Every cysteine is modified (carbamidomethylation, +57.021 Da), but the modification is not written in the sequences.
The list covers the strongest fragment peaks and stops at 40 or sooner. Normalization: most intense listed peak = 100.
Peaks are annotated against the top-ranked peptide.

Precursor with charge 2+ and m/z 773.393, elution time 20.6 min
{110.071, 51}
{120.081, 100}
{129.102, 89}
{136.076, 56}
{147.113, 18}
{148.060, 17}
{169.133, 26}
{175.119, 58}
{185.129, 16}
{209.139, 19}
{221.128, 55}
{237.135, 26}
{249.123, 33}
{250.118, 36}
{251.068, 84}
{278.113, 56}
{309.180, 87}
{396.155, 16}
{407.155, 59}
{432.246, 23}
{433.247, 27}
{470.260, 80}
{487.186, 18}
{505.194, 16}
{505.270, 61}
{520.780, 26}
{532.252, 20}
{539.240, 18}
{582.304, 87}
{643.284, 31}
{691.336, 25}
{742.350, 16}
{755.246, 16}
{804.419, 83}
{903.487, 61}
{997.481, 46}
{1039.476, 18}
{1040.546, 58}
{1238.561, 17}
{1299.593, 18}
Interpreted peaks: y1+ 175.119; y5+ 505.270; y7+ 691.336; y8+ 804.419; y9+ 903.487; y10+ 1040.546; y10++ 520.780; b2+ 278.113; b3+ 407.155; b5+ 643.284; b6+ 742.350; a2+ 250.118; internal LA 185.129; internal VH-CO 209.139; internal VH 237.135; imm H 110.071; imm Y 136.076
Peptide matches: {"NYEVHVLADGVSSR": 0.90}
Mods: none; Molecular formula: C66H104N20O23; Intensity explained: 44%; Backbone bonds with an ion: 8 of 13; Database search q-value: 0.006; Residues whose order the peaks leave open: N1-Y2, A8-D9, G10-S13

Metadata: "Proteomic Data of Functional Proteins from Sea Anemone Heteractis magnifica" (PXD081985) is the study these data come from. Conditions of this sample: organism: Heteractis magnifica; material: tentacle tissue. Peptides were generated by digestion with trypsin. Spectra from Q Exactive, fragmentation method HCD.